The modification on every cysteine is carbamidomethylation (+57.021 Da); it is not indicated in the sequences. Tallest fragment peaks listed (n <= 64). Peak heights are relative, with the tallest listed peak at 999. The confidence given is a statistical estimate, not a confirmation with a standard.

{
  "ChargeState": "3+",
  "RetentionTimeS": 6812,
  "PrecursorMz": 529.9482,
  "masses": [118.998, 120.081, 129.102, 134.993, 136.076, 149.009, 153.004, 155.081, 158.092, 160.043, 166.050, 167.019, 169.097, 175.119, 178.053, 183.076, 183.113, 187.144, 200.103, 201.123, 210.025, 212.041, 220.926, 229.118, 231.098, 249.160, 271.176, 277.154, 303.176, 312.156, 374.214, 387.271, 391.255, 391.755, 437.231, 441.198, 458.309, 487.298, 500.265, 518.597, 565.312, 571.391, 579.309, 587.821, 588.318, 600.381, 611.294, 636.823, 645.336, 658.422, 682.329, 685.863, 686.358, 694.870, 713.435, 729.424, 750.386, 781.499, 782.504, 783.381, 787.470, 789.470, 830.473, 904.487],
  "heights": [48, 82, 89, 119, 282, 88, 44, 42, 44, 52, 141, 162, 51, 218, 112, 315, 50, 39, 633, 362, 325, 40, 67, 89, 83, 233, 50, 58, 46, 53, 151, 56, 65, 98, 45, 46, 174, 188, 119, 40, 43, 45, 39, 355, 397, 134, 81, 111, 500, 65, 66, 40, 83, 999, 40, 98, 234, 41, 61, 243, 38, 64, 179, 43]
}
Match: AQVN(deam)NRDMSIAVLR
Certainty: fairly confident
Could also be: AQVNN(deam)RDMSIAVLR (doubtful)
Too few site-determining ions to place the modification firmly.
Molecular formula: C65H114N22O22S; Monoisotopic mass: 1586.8199 Da; Share of listed intensity explained: 54%; Neutral mass: 1586.823 Da; Order not fixed by the main ion series: A1-Q2, N5-R6, V12-L13
Marked peaks (top candidate): 175.12 = y1; 387.27 = y3; 458.31 = y4; 571.39 = y5; 658.42 = y6; 789.47 = y7; 904.49 = y8; 587.82 = y10 2+; 645.34 = y11 2+; 694.87 = y12 2+; 200.10 = b2; 158.09 = y1-NH3; 579.31 = y10-NH3 2+; 636.82 = y11-NH3 2+; 685.86 = y12-H2O 2+; 686.36 = y12-NH3 2+; 750.39 = y13-NH3 2+; 183.08 = b2-NH3; 271.18 = a3; 183.11 = internal SI-H2O; 201.12 = internal SI; 588.32 = y10 2+ isotope

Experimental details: The sample was digested using trypsin. Measured on Q Exactive.